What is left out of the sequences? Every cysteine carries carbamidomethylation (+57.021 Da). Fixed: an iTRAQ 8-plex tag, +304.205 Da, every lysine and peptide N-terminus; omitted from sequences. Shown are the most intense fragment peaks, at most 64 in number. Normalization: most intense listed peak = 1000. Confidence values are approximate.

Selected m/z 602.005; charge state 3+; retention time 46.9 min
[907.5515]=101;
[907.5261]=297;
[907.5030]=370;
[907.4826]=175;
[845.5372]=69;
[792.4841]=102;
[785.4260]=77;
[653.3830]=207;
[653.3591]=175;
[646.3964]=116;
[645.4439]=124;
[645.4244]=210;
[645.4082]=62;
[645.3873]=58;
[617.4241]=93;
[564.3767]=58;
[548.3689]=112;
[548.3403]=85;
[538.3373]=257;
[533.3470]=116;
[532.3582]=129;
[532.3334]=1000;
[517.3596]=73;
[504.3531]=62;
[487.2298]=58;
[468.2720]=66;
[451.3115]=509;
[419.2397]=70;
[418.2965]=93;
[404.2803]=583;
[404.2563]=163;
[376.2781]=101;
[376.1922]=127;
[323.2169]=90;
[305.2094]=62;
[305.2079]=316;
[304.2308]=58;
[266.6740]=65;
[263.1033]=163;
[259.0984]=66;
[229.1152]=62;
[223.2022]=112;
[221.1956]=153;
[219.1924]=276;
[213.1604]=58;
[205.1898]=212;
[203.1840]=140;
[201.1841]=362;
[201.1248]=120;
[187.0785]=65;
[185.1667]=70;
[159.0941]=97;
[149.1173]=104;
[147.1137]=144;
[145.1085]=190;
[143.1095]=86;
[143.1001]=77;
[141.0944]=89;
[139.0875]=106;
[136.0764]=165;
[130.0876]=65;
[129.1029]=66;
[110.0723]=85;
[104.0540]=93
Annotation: 451.3115 is y1, 653.3830 is y3, 404.2803 is b1, 532.3334 is b2, 645.4244 is b3, 792.4841 is b4, 907.5261 is b5, 504.3531 is a2, 617.4241 is a3, 104.0540 is imm M, 305.2094 is whole tag
Likeliest peptide: VQIFDLMDSK
How sure: 0.99
Mods: only the fixed ones | Chemical formula: C67[13C]14H134N18[15N]2O23S | Calculated mass: 1803.0062 Da | Bond coverage: 7 of 9 | Source protein: NEK6-subfamily protein kinase (NEK7, A0ABI7W5L2) | Position in protein: 92-101 | Species: Felis catus | Precursor neutral mass: 1802.993 Da

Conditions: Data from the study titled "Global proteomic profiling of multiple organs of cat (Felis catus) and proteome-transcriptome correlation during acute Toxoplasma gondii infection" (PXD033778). Sample source (organism): Felis catus. Sample conditions: time: 7 days post-infection. The enzyme used for digestion was trypsin. The mass spectrometer used for acquisition was TripleTOF 5600.